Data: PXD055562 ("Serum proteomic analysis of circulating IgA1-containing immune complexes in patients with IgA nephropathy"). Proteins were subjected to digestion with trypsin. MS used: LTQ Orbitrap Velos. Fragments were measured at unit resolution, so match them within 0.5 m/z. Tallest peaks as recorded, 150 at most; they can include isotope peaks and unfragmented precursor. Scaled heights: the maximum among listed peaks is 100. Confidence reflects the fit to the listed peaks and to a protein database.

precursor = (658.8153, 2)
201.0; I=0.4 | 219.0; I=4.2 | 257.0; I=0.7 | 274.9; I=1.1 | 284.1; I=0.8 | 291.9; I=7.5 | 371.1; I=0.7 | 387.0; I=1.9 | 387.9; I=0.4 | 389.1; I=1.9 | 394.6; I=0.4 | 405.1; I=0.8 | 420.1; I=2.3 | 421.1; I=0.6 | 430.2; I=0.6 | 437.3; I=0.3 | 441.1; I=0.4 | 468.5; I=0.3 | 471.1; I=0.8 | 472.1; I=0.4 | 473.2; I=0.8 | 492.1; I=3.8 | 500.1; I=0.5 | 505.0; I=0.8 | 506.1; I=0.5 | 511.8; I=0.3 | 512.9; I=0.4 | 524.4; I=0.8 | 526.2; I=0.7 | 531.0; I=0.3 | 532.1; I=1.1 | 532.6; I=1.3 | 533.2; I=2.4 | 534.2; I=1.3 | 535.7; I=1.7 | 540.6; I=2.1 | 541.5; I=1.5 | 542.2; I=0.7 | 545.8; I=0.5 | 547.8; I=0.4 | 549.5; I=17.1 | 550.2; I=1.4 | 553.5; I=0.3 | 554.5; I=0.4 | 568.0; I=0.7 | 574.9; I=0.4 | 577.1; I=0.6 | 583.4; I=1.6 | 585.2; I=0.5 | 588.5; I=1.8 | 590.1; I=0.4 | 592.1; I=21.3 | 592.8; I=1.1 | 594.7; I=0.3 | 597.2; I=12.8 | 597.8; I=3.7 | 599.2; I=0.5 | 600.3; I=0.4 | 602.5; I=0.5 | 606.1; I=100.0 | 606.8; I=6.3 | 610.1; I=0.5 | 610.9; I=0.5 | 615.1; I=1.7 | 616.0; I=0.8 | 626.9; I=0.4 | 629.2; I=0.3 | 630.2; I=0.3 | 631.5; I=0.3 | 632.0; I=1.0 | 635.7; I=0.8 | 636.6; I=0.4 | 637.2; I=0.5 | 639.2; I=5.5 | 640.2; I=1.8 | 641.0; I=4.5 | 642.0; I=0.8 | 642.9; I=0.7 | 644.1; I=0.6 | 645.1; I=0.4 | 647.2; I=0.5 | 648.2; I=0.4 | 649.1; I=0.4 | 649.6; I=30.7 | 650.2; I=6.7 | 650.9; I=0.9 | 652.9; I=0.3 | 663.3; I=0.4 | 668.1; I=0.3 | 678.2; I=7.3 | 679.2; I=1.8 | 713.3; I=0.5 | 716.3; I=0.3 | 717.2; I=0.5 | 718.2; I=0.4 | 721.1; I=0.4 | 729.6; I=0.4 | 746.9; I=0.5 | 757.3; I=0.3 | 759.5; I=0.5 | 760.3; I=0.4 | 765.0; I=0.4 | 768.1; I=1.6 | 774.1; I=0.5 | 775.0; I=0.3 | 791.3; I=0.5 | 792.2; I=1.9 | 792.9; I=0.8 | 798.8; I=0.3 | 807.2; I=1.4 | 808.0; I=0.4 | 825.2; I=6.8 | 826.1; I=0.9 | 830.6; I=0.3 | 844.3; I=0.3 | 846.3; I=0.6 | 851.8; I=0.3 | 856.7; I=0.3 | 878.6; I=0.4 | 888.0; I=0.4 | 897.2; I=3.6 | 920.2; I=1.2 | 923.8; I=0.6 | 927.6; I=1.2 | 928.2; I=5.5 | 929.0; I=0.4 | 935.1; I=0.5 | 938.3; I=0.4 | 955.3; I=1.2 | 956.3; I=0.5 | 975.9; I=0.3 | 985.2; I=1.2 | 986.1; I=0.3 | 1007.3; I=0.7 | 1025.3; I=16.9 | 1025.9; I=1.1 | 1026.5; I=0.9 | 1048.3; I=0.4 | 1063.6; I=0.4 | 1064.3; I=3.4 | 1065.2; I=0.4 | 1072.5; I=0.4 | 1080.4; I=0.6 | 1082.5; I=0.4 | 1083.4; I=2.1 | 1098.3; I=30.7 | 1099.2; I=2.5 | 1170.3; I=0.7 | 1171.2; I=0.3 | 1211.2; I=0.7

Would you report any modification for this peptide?
No, none.

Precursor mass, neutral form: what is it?
The value is 1315.616 Da, the product of (m/z − 1.00728) and 2.

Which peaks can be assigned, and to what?
- 219.0: y2
- 492.1: y5
- 639.2: y6
- 897.2: y8
- 1025.3: y9
- 291.9: b2
- 420.1: b3
- 678.2: b5
- 825.2: b6
- 928.2: b7
- 1098.3: b9
- 549.5: b9^2
- 606.1: b10^2
- 597.2: b10-H2O^2
- 649.6: precursor-H2O^2
- 421.1: b3+i
- 640.2: y6+i
- 679.2: b5+i
- 826.1: b6+i
- 1099.2: b9+i

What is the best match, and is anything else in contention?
{"YQKEEFCGLLS": 0.99}

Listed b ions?
b2, b3, b5, b6, b7, b9 and b10.

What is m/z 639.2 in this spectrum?
The ion observed at m/z 639.2 is y6. It represents the last 6 residues (FCGLLS), charge 1+.

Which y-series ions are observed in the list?
y2, y5, y6, y8 and y9.